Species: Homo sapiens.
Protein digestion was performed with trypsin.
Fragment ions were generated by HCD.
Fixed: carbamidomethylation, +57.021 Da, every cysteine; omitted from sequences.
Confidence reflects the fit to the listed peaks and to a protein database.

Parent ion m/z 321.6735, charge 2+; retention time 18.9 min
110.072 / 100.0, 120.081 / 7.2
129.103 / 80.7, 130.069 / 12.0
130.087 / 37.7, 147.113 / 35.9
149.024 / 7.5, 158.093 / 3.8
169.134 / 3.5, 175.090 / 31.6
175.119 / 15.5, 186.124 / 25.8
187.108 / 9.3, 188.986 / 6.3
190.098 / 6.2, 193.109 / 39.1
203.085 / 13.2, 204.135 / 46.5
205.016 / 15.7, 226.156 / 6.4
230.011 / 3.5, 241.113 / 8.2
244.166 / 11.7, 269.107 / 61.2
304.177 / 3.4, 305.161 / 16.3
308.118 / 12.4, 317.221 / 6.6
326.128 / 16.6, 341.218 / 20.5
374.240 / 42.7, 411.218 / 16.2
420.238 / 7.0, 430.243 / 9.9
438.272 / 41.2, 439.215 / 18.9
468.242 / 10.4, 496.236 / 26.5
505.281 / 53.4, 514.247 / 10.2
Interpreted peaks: {"y1": 147.113, "y2": 204.135, "y3": 317.221, "y4": 374.240, "y5": 505.281, "b2": 269.107, "b3": 326.128, "b4": 439.215, "b5": 496.236, "y1-H2O": 129.103, "y1-NH3": 130.087, "y2-H2O": 186.124, "y2-NH3": 187.108, "b3-H2O": 308.118, "a2": 241.113, "a4": 411.218, "a5": 468.242, "H immonium": 110.072}
Sequence: HMGIGK
Confidence in the match: confident, 98%
Molecular formula: C27H47N9O7S | Share of listed intensity explained: 68% | Bond coverage: 5 of 5 | Protein's organism: Homo sapiens | Precursor neutral mass: 641.332 Da | Residues whose order the peaks leave open: none